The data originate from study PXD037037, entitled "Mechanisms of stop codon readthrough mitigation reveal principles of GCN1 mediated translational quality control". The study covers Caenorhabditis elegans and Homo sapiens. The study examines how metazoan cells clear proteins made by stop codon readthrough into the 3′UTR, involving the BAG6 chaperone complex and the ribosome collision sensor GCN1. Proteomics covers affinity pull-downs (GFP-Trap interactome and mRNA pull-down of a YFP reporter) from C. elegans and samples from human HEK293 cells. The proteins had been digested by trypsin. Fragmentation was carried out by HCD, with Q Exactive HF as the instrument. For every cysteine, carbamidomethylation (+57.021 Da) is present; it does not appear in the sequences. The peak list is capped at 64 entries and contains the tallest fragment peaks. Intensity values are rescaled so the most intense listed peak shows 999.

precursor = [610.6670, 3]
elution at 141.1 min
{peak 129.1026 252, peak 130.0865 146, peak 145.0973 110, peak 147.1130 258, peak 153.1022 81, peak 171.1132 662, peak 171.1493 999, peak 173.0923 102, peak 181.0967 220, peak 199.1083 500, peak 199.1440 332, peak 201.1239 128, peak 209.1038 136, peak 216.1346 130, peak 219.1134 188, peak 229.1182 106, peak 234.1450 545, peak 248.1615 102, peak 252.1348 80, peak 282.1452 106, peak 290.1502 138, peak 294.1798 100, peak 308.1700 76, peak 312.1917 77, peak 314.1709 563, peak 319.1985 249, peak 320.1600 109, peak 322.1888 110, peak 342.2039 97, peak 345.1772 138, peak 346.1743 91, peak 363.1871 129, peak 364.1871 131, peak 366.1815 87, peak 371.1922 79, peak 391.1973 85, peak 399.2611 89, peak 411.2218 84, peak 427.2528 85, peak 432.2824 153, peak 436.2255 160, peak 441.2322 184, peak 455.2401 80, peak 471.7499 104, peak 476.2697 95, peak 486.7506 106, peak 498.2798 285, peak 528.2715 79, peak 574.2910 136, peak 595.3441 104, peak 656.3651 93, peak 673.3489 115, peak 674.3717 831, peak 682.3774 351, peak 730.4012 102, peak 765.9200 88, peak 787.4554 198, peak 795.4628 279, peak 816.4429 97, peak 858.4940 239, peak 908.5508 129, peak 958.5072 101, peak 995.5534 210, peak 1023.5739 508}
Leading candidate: TPTAFAFVHAIPTLESK
Chance of being right: 0.99
Runners-up: none close
PTMs: none
Elemental formula: C86H132N20O24
Precursor mass error: +3.7 ppm
Matched intensity: 56%
Cleavages seen: 11 of 16
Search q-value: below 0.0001
Taxon: Caenorhabditis elegans
Fragment annotation:
147.1130  y1+
234.1450  y2+
363.1871  y3+
476.2697  y4+
674.3717  y6+
787.4554  y7+
858.4940  y8+
995.5534  y9+
498.2798  y9++
730.4012  y13++
765.9200  y14++
816.4429  y15++
199.1083  b2+
371.1922  b4+
486.7506  b9++
129.1026  y1-H2O+
130.0865  y1-NH3+
216.1346  y2-H2O+
345.1772  y3-H2O+
173.0923  y3-H2O++
656.3651  y6-H2O+
181.0967  b2-H2O+
282.1452  b3-H2O+
171.1132  a2+
209.1038  internal HA
219.1134  internal AF
290.1502  internal AFA
294.1798  internal IPT-H2O
308.1700  internal VHA
312.1917  internal IPT
320.1600  internal TAF
322.1888  internal HAI
366.1815  internal FAF
391.1973  internal TAFA
441.2322  internal PTLE
455.2401  internal AFVH
Apparently also in the isolation window: VVDLISYIATK (2+, m/z 611.36): b2+ 199.1440, y2+ 248.1615, b3+ 314.1709, y3+ 319.1985, b4+ 427.2528, y4+ 432.2824, y5+ 595.3441, y6+ 682.3774, y7+ 795.4628, y8+ 908.5508, y9+ 1023.5739